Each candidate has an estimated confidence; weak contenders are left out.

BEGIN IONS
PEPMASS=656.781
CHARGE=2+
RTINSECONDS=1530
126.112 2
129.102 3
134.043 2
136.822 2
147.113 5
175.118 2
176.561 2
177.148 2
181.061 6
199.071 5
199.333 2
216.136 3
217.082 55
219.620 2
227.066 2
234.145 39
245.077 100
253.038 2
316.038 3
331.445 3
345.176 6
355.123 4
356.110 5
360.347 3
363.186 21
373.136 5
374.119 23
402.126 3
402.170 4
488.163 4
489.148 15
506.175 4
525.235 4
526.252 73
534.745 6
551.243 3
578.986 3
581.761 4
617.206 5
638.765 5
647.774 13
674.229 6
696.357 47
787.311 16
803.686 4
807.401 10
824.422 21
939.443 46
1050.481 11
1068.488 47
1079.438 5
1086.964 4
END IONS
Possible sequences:
1) DEEDQGIYQ[+0.9840]SK, 99%
Monoisotopic mass: 1311.5467 Da
Matched intensity: 86%
Bonds covered: 9 of 10
Protein's organism: Homo sapiens
Stretches of unproven order: D1-E2
Fragment matches: y1 = 147.113; y2 = 234.145; y3 = 363.186; y4 = 526.252; y6 = 696.357; y7 = 824.422; y8 = 939.443; y9 = 1068.488; y9++ = 534.745; b2 = 245.077; b3 = 374.119; b4 = 489.148; b5 = 617.206; b6 = 674.229; b7 = 787.311; y1-H2O = 129.102; y2-H2O = 216.136; y3-H2O = 345.176; y9-H2O = 1050.481; b2-H2O = 227.066; b3-H2O = 356.110; a2 = 217.082; p-H2O++ = 647.774; EDQ-H2O internal = 355.123; EDQ internal = 373.136

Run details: Species sampled: Homo sapiens. The data were collected using HCD fragmentation.